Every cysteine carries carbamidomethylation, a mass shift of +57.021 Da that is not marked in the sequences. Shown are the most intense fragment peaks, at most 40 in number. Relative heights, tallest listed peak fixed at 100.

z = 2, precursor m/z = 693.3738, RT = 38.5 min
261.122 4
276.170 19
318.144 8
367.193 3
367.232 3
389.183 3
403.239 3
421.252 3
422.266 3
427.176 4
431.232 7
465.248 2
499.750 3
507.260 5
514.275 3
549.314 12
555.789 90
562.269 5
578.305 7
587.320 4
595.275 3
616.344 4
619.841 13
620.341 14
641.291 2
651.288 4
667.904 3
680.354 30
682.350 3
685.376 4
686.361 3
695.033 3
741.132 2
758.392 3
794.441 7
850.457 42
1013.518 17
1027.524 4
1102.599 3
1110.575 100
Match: FKPYGIMQFVR
P(correct): 0.99
Lower-ranked matches: none
Mods: none; Formula: C67H100N16O14S; Theoretical neutral mass: 1384.7326 Da; Mass error: +0.3 ppm; Share of listed intensity explained: 79%; Bond coverage: 7 of 10; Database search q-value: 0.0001; Residues the ladder does not order: G5-I6, F9-R11
Matched peaks:
261.122  int PY
276.170  b2+
318.144  int PYG
421.252  y3+
507.260  y8++
549.314  y4+
555.789  y9++
562.269  int PYGIM
619.841  y10++
620.341  y10++ iso1
680.354  y5+
850.457  y7+
1013.518  y8+
1110.575  y9+

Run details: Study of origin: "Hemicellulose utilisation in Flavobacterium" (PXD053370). Sample: Flavobacterium sp. F52. Experimental condition: material: whole cells; medium: minimal A medium with glucose. Digestion protease: trypsin. Note that the instrument was Orbitrap Fusion.